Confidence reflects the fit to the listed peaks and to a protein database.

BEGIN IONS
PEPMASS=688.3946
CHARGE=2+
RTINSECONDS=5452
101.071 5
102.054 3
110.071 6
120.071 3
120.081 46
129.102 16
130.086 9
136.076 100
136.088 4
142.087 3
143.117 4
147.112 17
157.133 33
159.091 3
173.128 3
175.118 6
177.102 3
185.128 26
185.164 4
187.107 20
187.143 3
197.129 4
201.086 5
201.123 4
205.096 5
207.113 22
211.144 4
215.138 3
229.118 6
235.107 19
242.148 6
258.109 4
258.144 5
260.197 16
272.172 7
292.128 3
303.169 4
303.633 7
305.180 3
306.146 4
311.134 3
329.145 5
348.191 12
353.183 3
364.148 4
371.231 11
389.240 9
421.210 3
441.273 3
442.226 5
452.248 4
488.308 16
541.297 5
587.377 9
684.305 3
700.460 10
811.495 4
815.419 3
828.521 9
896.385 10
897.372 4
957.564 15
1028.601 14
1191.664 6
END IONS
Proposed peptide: LAYAEQLVVELK
Assignment confidence: near certain
Formula: C64H106N14O19
Calculated mass: 1374.7759 Da
Precursor error: -0.9 ppm
Cleavages seen: 10 of 11
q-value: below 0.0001
Protein: Golgin subfamily B member 1 (GOLGB1, Q14789)
Protein positions: 54-65
Protein's organism: Homo sapiens
Precursor neutral mass: 1374.775 Da
Peak assignments:
101.071  Imm-Q
102.054  Imm-E
129.102  y1-H2O
130.086  y1-NH3
136.076  Imm-Y
147.112  y1
157.133  a2
185.128  b2
201.086  internal-AE
201.123  internal-VE-CO
207.113  internal-AY-CO
229.118  internal-VE
235.107  internal-AY
242.148  internal-QL
258.109  internal-EQ
260.197  y2
306.146  internal-AYA
311.134  internal-AEQ-H2O
329.145  internal-AEQ
348.191  b3
364.148  internal-YAE
371.231  y3-H2O
389.240  y3
441.273  internal-LVVE
488.308  y4
587.377  y5
700.460  y6
811.495  y7-NH3
828.521  y7
957.564  y8
1028.601  y9
1191.664  y10

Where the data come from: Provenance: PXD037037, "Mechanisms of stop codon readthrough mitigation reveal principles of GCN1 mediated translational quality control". The study's record names Caenorhabditis elegans and Homo sapiens. The digest was prepared with trypsin. Recorded with HCD fragmentation (instrument: Q Exactive HF).